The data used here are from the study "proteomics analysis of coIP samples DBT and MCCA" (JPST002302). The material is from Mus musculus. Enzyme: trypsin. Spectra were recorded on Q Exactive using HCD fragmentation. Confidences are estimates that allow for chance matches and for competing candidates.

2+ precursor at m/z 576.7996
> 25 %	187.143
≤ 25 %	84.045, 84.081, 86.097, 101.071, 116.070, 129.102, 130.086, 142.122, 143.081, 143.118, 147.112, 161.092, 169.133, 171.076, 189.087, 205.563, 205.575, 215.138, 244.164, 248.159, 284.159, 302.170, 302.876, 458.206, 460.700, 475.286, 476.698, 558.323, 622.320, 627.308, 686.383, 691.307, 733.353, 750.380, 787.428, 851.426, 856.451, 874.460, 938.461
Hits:
1) TLSTQM(+15.99)NITK 99%
Mods: oxidation on M6 | Calculated monoisotopic mass: 1151.5856 Da | Bonds covered: 7 of 9 | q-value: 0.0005 | Protein match: Titin (Ttn, A2ASS6) | Position in protein: 34832-34841 | Species: Mus musculus | Order not fixed by the main ion series: T1-L2, N7-I8
Ion assignments: 84.05 Q-NH3 immonium, 84.08 K-NH3 immonium, 86.10 L/I immonium, 101.07 Q immonium, 129.10 y1-H2O, 130.09 y1-NH3, 147.11 y1, 161.09 internal ST-CO, 171.08 internal ST-H2O, 187.14 a2, 189.09 internal ST, 215.14 b2, 248.16 y2, 284.16 b3-H2O, 302.17 b3, 475.29 y4, 558.32 y5-CH4SO, 622.32 y5, 686.38 y6-CH4SO, 733.35 y6-NH3, 750.38 y6, 787.43 y7-CH4SO, 851.43 y7, 874.46 y8-CH4SO, 938.46 y8